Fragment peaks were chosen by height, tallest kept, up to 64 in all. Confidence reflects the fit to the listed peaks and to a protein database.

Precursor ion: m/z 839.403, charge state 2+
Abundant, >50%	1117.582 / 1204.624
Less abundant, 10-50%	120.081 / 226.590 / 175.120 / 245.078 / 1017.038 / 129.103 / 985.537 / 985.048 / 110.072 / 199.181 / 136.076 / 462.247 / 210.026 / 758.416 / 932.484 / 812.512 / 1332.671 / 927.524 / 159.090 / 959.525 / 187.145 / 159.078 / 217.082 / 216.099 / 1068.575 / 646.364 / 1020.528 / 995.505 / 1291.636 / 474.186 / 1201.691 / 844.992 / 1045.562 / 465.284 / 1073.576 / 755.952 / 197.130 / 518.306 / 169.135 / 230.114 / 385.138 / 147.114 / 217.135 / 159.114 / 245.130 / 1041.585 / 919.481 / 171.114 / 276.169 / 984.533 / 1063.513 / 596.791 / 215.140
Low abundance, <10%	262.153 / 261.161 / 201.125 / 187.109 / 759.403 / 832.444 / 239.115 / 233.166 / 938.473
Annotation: 1117.582: y9 | 1204.624: y10 | 175.120: y1 | 245.078: b2 | 462.247: y3 | 1332.671: y12 | 159.090: Imm-W | 217.082: a2 | 216.099: internal GAS | 646.364: y5 | 1020.528: y8 | 474.186: b5 | 230.114: internal TGA | 385.138: b4-H2O | 919.481: y7 | 276.169: y2 | 832.444: y6
Top hit: DETGASPTSWAIWTR (near certain, 99%)
Modifications: none
Elemental formula: C74H108N20O25
Calculated mass: 1676.7794 Da
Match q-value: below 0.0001
Residues the ladder does not order: D1-E2, G4-A5, A11-I12

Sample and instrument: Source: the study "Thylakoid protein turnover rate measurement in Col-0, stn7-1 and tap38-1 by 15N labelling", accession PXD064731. Organism of origin: Arabidopsis thaliana. Thylakoid proteins reduced (TCEP), alkylated (iodoacetamide), trypsin in-solution digest, C18 desalting; nano-LC (Ultimate 3000, PepMap C18) on Orbitrap Exploris 240 with a long acetonitrile gradient; 15N metabolic labelling for turnover. Recorded for this sample: strain: Col-0; genotype: wild type; treatment: 15N metabolic labelling. The protease here was trypsin. Mass spectrometer: Orbitrap Exploris 240. Fragmentation method: HCD.